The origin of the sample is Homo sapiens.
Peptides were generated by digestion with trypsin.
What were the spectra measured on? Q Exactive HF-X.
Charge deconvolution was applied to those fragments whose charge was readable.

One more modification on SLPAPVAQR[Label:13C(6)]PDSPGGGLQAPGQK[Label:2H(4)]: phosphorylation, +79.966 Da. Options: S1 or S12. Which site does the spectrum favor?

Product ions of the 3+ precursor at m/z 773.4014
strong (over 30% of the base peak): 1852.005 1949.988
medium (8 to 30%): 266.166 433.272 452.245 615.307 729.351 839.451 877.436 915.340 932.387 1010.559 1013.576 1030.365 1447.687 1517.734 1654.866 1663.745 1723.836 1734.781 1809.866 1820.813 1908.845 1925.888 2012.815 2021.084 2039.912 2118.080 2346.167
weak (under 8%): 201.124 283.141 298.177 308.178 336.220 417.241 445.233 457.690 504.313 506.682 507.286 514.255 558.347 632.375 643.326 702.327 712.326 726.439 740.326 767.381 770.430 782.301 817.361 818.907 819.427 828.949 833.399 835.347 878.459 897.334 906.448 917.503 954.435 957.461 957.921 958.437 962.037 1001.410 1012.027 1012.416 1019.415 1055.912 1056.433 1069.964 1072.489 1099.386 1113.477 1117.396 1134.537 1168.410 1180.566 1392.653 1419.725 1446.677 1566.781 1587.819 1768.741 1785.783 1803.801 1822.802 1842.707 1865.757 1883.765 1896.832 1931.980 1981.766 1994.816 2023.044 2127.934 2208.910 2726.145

Looking at y17++ at 877.436, y19 at 1949.988 and y21 at 2118.080, the match is with S12, not with S1. S12 is the modified position, so the peptide reads SLPAPVAQR[Label:13C(6)]PDS[Phospho]PGGGLQAPGQK[Label:2H(4)].

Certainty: 99%
Peak annotations: 201.124: b2 | 283.141: internal-PGQ | 298.177: b3 | 308.178: y6-NH3++ | 336.220: y3 | 433.272: y4 | 504.313: y5 | 507.286: y11++ | 558.347: internal-PVAQR[Label:13C(6)] | 632.375: y6 | 833.399: y16-NH3++ | 877.436: y17++ | 962.037: y20-H3PO4++ | 1010.559: y21-H3PO4++ | 1013.576: y11 | 1180.566: y12 | 1392.653: y14 | 1852.005: y19-H3PO4 | 1931.980: y19-H2O | 1949.988: y19 | 2118.080: y21